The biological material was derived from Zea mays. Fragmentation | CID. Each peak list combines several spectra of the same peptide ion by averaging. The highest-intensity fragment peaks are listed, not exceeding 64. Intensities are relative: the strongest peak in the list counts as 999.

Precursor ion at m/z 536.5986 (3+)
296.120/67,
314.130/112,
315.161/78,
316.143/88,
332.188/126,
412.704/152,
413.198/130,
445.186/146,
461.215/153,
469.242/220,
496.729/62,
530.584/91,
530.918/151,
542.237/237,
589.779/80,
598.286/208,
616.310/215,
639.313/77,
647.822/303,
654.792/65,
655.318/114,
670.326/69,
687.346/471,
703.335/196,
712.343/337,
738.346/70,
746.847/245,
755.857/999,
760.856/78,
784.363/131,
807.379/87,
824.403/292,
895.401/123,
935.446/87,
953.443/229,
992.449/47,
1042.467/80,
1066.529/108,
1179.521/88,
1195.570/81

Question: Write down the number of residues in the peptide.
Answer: It contains 14 residues.

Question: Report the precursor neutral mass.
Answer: From (m/z − 1.00728) × 3 we get 1606.774 Da.

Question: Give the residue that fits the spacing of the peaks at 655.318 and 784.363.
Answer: The gap equals 129.045 and corresponds to glutamate (E), which has a residue mass of 129.043.

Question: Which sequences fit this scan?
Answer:
- PSEVELEHAFHQGK (high)

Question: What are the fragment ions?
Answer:
- b3-H2O, 296.120
- b3, 314.130
- y3-NH3, 315.161
- internal SEV, 316.143
- y3, 332.188
- y7(2+), 412.704
- b4, 413.198
- internal SEVE, 445.186
- b8(2+), 461.215
- y4, 469.242
- b9(2+), 496.729
- precursor-H2O(3+), 530.584
- precursor-NH3(3+), 530.918
- b5, 542.237
- y10-NH3(2+), 589.779
- y10(2+), 598.286
- y5, 616.310
- y11-NH3(2+), 639.313
- y11(2+), 647.822
- b6, 655.318
- y6-NH3, 670.326
- y6, 687.346
- y12-H2O(2+), 703.335
- y12(2+), 712.343
- y13-H2O(2+), 746.847
- y13(2+), 755.857
- b7, 784.363
- y7-NH3, 807.379
- y7, 824.403
- y8, 953.443
- b9, 992.449
- y9, 1066.529
- y10, 1195.570

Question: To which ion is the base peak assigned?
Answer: For m/z 755.857, the assignment is y13(2+): the last 13 residues (SEVELEHAFHQGK), charge 2+.